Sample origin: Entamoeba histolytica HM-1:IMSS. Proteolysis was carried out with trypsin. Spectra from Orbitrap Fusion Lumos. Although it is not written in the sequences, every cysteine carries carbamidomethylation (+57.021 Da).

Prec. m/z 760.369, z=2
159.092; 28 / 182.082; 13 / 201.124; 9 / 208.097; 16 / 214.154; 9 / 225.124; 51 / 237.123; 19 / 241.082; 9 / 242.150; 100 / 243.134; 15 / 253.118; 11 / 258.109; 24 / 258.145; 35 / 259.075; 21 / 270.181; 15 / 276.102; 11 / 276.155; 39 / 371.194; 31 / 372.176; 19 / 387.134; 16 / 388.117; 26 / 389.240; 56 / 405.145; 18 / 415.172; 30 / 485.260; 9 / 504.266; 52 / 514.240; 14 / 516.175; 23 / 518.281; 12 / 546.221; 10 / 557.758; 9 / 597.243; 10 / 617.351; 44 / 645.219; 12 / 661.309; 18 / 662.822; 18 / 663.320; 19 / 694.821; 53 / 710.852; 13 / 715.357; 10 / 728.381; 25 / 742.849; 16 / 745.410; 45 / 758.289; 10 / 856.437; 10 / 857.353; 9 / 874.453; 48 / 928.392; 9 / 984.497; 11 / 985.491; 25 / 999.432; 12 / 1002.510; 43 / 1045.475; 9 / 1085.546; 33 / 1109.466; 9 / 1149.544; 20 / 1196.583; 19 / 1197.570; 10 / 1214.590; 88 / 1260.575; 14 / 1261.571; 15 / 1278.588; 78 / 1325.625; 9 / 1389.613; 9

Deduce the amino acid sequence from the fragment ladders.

For precursor m/z 760.369 and charge 2+: neutral mass 1518.723 Da.

Series: y; read from: C-terminus; start: water plus a proton (19.018):
y2 276.155: +257.137 = tentatively E + K, or R + T, order unknown
y3 389.240: +113.085 = L/I
y4 504.266: +115.026 = D
y5 617.351: +113.085 = L/I
y6 745.410: +128.059 = Q
y7 874.453: +129.043 = E
y8 1002.510: +128.057 = Q
y9 1149.544: +147.034 = M(+15.99)
y10 1278.588: +129.044 = E
Subtract the last y ion from the whole peptide (MH+): 241.14 = tentatively L/I + Q, order unknown

Take a proton (1.007) as the start and read the b series from the N-terminus:
b2 242.150: +241.143 = tentatively L/I + Q, order unknown
b3 371.194: +129.044 = E

Result: {241.143}EM[Oxidation]QEQLDL{257.137}, incomplete where a mass is shown. Any L could be I.

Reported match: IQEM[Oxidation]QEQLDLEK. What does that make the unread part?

241.143: IQ, 241.143 by calculation
257.137: EK, 257.138 by calculation
The whole peptide comes to 1518.724 Da, against 1518.723 measured.

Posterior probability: 99%
Labelled peaks:
276.155 y2
389.240 y3
504.266 y4
617.351 y5
745.410 y6
874.453 y7
1002.510 y8
1149.544 y9
1278.588 y10
242.150 b2
371.194 b3
258.145 y2-H2O
728.381 y6-NH3
856.437 y7-H2O
984.497 y8-H2O
985.491 y8-NH3
1085.546 y9-CH4SO
1214.590 y10-CH4SO
1260.575 y10-H2O
1261.571 y10-NH3
1389.613 y11-NH3
694.821 y11-H2O++
225.124 b2-NH3
214.154 a2
243.134 int(LE)
258.109 int(QE)
276.102 int(M[Oxidation]Q)
387.134 int(QEM[Oxidation]-H2O)
405.145 int(QEM[Oxidation])